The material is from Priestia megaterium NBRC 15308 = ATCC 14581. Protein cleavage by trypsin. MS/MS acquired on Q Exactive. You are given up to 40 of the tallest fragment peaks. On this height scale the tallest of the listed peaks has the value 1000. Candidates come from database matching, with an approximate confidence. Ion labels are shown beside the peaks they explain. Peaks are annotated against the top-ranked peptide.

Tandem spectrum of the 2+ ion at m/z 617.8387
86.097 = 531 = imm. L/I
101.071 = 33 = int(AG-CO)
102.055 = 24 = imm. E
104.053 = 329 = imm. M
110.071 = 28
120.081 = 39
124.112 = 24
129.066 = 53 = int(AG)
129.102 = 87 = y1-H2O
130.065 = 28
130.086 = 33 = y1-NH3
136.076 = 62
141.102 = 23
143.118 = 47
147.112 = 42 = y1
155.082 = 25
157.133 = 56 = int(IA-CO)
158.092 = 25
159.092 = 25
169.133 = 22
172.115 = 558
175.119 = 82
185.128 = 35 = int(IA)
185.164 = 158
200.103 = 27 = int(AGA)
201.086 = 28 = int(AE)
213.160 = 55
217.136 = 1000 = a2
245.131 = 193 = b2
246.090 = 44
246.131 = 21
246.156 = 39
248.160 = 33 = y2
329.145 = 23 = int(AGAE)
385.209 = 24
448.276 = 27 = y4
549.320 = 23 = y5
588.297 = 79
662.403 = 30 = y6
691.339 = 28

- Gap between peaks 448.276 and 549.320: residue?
  The residue matching the gap of 101.044 is threonine (T), residue mass 101.048.

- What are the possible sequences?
  MIAGAEITSLTK (confident, 99%)